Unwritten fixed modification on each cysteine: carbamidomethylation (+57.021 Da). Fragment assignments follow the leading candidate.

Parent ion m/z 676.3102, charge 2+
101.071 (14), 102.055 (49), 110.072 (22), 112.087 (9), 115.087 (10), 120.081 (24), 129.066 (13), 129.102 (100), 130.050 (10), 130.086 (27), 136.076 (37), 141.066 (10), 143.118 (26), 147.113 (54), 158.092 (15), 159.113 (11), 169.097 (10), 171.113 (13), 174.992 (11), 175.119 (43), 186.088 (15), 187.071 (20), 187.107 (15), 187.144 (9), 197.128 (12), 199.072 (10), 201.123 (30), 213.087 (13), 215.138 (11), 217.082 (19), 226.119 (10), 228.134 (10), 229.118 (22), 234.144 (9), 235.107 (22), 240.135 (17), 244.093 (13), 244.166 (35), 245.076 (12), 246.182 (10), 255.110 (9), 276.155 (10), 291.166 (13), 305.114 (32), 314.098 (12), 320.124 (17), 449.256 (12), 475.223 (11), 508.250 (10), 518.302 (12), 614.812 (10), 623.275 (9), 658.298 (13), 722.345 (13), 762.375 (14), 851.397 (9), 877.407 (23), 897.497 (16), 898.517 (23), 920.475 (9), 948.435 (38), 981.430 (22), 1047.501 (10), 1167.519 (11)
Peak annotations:
101.071,Q immonium
102.055,E immonium
112.087,R-NH3 immonium
120.081,F immonium
158.092,y1-NH3
175.119,y1
305.114,b2
475.223,b4
518.302,y4
762.375,y6
877.407,y7
948.435,y8
1047.501,y9
Suggested sequence: [Formyl]-FEVADEDKQSR
Confidence: leaning
Next best: none close
Neutral mass: 1350.606 Da

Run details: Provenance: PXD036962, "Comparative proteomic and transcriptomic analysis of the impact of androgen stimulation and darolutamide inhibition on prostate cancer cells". Organism: Homo sapiens. VCaP cells lysed in 5% SDS, trypsin digestion (S-trap), high-pH reverse phase fractionation into 6 fractions, 2 h nanoLC-MS/MS on Q Exactive Plus, label-free quantification with MaxQuant. Recorded for this sample: strain: VCaP; material: prostate cancer cell line. The proteins were cleaved with trypsin. Instrument = Q Exactive Plus; fragmentation = HCD.